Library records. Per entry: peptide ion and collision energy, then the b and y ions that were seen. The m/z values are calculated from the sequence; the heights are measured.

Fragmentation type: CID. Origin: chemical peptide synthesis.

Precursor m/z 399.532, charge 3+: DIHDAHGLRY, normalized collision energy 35
[182.081, 2] "y1";
[183.592, 2] "b3^2";
[229.118, 4] "b2";
[345.154, 19] "b6^2";
[358.696, 32] "y6^2";
[366.177, 4] "b3";
[373.664, 5] "b7^2";
[416.209, 12] "y7^2";
[451.266, 1] "y3";
[481.204, 16] "b4";
[484.738, 100] "y8^2";
[508.288, 18] "y4";
[716.384, 2] "y6"

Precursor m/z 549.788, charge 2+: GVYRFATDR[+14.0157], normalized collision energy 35
[189.135, 39] "y1";
[304.162, 3] "y2";
[320.160, 2] "b3";
[390.212, 2] "y6^2";
[405.209, 6] "y3";
[471.743, 3] "y7^2";
[476.262, 21] "b4";
[521.277, 1] "y8^2";
[623.330, 32] "b5";
[694.367, 6] "b6";
[795.415, 4] "b7";
[910.442, 100] "b8"

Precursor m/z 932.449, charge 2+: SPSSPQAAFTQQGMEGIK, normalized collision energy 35
[317.218, 5] "y3";
[359.156, 4] "b4";
[446.261, 6] "y4";
[456.209, 1] "b5";
[577.301, 4] "y5";
[584.267, 7] "b6";
[634.323, 23] "y6";
[655.305, 9] "b7";
[704.848, 2] "y13^2";
[726.342, 15] "b8";
[753.375, 100] "y14^2";
[762.381, 18] "y7";
[796.891, 25] "y15^2";
[840.406, 8] "y16^2";
[873.410, 26] "b9";
[888.933, 11] "y17^2";
[890.440, 22] "y8";
[974.458, 8] "b10";
[991.488, 73] "y9";
[1102.516, 8] "b11";
[1138.556, 98] "y10";
[1209.593, 78] "y11";
[1230.575, 8] "b12";
[1280.630, 48] "y12";
[1287.596, 2] "b13";
[1408.689, 9] "y13";
[1418.637, 5] "b14";
[1505.742, 73] "y14";
[1547.679, 8] "b15";
[1592.774, 8] "y15";
[1604.701, 2] "b16";
[1679.806, 8] "y16";
[1717.785, 9] "b17"

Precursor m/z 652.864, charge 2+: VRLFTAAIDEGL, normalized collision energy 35
[189.123, 2] "y2";
[256.177, 5] "b2";
[318.166, 5] "y3";
[369.261, 7] "b3";
[380.229, 2] "b7^2";
[433.193, 32] "y4";
[436.771, 5] "b8^2";
[494.285, 9] "b9^2";
[516.329, 19] "b4";
[546.277, 19] "y5";
[558.806, 18] "b10^2";
[587.317, 66] "b11^2";
[603.330, 5] "y11^2";
[617.377, 30] "b5";
[688.414, 26] "b6";
[759.451, 38] "b7";
[789.399, 11] "y8";
[872.535, 100] "b8";
[936.467, 2] "y9";
[987.562, 24] "b9";
[1049.551, 4] "y10";
[1116.605, 19] "b10";
[1173.626, 8] "b11"

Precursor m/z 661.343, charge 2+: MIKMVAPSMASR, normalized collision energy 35
[245.132, 4] "b2";
[262.151, 3] "y2";
[333.188, 4] "y3";
[373.227, 13] "b3";
[464.229, 3] "y4";
[475.233, 2] "y9^2";
[495.253, 1] "b9^2";
[504.267, 48] "b4";
[530.771, 6] "b10^2";
[539.281, 99] "y10^2";
[551.261, 4] "y5";
[574.287, 4] "b11^2";
[595.823, 3] "y11^2";
[603.336, 52] "b5";
[648.313, 77] "y6";
[674.373, 34] "b6";
[719.350, 100] "y7";
[771.426, 2] "b7";
[818.419, 99] "y8";
[858.458, 1] "b8";
[949.459, 93] "y9";
[989.498, 7] "b9";
[1060.535, 3] "b10";
[1077.554, 11] "y10";
[1147.567, 2] "b11"

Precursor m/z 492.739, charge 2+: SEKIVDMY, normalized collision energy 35
[182.081, 52] "y1";
[217.082, 11] "b2";
[313.122, 16] "y2";
[345.177, 5] "b3";
[384.702, 2] "y6^2";
[402.202, 15] "b7^2";
[428.149, 24] "y3";
[458.261, 11] "b4";
[527.217, 5] "y4";
[557.329, 52] "b5";
[640.301, 8] "y5";
[672.356, 25] "b6";
[768.396, 24] "y6";
[803.397, 100] "b7"

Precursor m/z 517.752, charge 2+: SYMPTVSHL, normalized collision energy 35
[251.103, 36] "b2";
[327.184, 5] "y6^2";
[356.193, 3] "y3";
[382.143, 24] "b3";
[392.705, 37] "y7^2";
[452.205, 3] "b8^2";
[455.261, 1] "y4";
[556.309, 2] "y5";
[653.362, 100] "y6";
[679.312, 2] "b6";
[766.344, 1] "b7";
[784.402, 36] "y7";
[903.403, 1] "b8"

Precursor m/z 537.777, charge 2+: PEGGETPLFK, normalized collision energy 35
[227.103, 20] "b2";
[284.124, 4] "b3";
[294.181, 6] "y2";
[341.146, 2] "b4";
[407.265, 3] "y3";
[424.729, 4] "y8^2";
[470.188, 9] "b5";
[489.251, 3] "y9^2";
[504.318, 15] "y4";
[571.236, 3] "b6";
[605.366, 13] "y5";
[668.289, 18] "b7";
[734.408, 5] "y6";
[781.373, 6] "b8";
[791.430, 7] "y7";
[848.451, 100] "y8";
[928.441, 5] "b9";
[977.494, 24] "y9"